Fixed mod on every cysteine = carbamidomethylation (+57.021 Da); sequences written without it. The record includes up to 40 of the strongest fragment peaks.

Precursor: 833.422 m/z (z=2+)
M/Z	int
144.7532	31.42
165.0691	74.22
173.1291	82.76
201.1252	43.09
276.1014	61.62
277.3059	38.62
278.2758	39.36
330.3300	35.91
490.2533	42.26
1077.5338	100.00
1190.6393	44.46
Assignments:
- 490.2533: y4
- 1077.5338: y10
- 1190.6393: y11
- 201.1252: b2
- 173.1291: a2
- 276.1014: internal-M(ox)Q
Best hit: TVM(ox)QLSGTQTIEDVK - 90%
Modified residues: oxidation on M3
Elemental formula: C69H120N18O27S
Calculated monoisotopic mass: 1664.8291 Da
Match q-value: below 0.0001
Protein: L-lactate oxidase (lctO-2, A0A0H2UP66)
Residues: 341-355
Order not fixed by the main ion series: T1-V2, M3-Q4, S6-I11, E12-K15

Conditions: The study's record names Streptococcus pneumoniae TIGR4 and Streptococcus pneumoniae D39. Proteins were subjected to digestion with trypsin. Instrument for these spectra: Q Exactive HF.